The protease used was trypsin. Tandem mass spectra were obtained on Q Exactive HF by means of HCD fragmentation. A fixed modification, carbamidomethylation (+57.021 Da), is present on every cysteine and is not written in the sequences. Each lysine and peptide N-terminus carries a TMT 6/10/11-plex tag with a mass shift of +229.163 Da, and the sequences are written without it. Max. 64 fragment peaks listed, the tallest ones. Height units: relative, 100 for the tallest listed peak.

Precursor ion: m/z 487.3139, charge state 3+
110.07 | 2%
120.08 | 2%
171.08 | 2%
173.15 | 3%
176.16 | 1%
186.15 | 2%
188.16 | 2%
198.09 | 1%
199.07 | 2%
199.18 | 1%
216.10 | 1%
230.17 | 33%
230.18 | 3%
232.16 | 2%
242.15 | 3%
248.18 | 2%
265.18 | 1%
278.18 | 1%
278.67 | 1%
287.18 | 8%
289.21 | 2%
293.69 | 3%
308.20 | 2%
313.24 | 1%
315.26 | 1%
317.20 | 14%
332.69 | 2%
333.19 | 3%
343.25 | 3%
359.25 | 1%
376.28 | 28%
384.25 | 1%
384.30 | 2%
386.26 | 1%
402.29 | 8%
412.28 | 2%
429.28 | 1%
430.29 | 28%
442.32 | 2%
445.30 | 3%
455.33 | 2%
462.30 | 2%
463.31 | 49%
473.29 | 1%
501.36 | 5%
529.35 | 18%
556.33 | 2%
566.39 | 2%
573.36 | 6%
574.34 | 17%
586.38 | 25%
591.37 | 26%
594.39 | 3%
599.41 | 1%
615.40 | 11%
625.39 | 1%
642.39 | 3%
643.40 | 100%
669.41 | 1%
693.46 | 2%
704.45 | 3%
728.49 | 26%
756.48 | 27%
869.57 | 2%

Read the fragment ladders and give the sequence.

Precursor m/z 487.3139, charge 3+, neutral mass 1458.920 Da.

The y series goes from the C-terminus, and its starting value is water plus a proton (19.018):
y1 376.28: +357.26 = K(+229.16)
y2 463.31: +87.03 = S
y3 591.37: +128.06 = Q
y4 704.45: +113.08 = L/I
From: last y ion; to: whole peptide (MH+); difference: 755.48 = an open gap

In the b series, reading runs from the N-terminus and begins at a proton (1.007):
b1 317.20: +316.19 = S with the terminal +229.16
b2 430.29: +113.09 = L/I
b3 529.35: +99.06 = V
b4 586.38: +57.03 = G
b5 643.40: +57.02 = G
b6 756.48: +113.08 = L/I
b7 869.57: +113.09 = L/I
From the last b ion to the whole peptide (MH+, less water): 572.35 = an open gap

The peptide SLVGGLLQSK is the match, with a theoretical mass of 1458.918 Da. These steps cannot tell L from I.

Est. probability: 0.99
Ions assigned: 376.28 (y1), 463.31 (y2), 232.16 (y2++), 591.37 (y3), 704.45 (y4), 317.20 (b1), 430.29 (b2), 529.35 (b3), 586.38 (b4), 643.40 (b5), 756.48 (b6), 869.57 (b7), 359.25 (y1-NH3), 445.30 (y2-H2O), 573.36 (y3-H2O), 574.34 (y3-NH3), 287.18 (y3-H2O++), 412.28 (b2-H2O), 625.39 (b5-H2O), 289.21 (a1), 402.29 (a2), 501.36 (a3), 615.40 (a5), 728.49 (a6), 198.09 (internal QS-H2O), 216.10 (internal QS), 242.15 (internal LQ), 230.17 (intact tag)